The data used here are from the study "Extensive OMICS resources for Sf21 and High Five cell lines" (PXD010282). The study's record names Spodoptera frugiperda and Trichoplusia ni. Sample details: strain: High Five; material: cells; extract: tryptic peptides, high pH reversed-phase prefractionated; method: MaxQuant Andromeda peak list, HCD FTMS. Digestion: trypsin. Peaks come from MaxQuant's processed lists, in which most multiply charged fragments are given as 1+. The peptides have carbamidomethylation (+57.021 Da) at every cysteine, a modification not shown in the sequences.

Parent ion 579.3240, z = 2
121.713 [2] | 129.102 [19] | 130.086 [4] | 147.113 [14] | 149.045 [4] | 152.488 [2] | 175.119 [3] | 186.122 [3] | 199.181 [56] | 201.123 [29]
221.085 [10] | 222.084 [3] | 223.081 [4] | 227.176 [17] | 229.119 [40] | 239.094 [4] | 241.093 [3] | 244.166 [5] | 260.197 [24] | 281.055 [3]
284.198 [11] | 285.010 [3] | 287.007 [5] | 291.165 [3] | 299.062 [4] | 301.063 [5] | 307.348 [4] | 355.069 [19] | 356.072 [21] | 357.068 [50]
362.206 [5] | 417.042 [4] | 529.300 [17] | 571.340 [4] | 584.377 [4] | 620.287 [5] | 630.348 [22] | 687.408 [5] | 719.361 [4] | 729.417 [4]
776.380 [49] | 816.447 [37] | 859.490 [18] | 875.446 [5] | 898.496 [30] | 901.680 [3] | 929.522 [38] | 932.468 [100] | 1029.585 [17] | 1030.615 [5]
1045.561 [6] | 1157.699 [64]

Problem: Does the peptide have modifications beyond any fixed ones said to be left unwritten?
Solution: Nope.

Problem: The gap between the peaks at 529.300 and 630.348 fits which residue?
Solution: Between the peaks lies a gap of 101.048, matching threonine (T), for which the residue mass is 101.048.

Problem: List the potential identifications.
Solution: {"VELSVTPSTPK": "almost certain"}

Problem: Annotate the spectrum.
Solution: 129.102 = y1-H2O, 130.086 = y1-NH3, 147.113 = y1, 201.123 = a2, 229.119 = b2, 244.166 = y2, 529.300 = y5, 630.348 = y6, 729.417 = y7, 816.447 = y8